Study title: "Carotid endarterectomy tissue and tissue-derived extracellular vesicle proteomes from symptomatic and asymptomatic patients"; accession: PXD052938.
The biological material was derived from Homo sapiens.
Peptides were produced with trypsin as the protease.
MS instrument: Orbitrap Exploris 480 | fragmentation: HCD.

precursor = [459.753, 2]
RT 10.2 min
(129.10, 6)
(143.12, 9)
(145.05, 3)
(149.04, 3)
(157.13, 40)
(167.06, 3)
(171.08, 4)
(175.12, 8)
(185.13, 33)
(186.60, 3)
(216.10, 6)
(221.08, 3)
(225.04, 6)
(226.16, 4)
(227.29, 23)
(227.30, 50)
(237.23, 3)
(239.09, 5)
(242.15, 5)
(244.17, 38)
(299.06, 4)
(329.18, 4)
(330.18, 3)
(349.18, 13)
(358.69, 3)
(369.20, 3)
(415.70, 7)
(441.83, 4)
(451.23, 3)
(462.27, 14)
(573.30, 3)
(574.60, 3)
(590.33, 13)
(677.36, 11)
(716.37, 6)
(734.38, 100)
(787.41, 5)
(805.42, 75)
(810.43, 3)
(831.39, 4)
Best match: IAGSQLSSR (high, 99%)
Mods: none; Theoretical neutral mass: 917.4930 Da; Source protein: Integrin alpha-X (ITGAX, P20702); Organism: Homo sapiens; Precursor neutral mass: 917.491 Da; Order taken from the database: none
Fragment assignments: y1 +R (175.12); y3 +SS (349.18); y4 +L (462.27); y5 +Q (590.33); y6 +S (677.36); y7 +G (734.38); y8 +A (805.42); b2 +IA (185.13); b3 +G (242.15); b4 +S (329.18); y5-NH3 (573.30); y6-H2O²⁺ (330.18); y7-H2O (716.37); y7-H2O²⁺ (358.69); y8-H2O (787.41); a2 (157.13); SQ internal (216.10)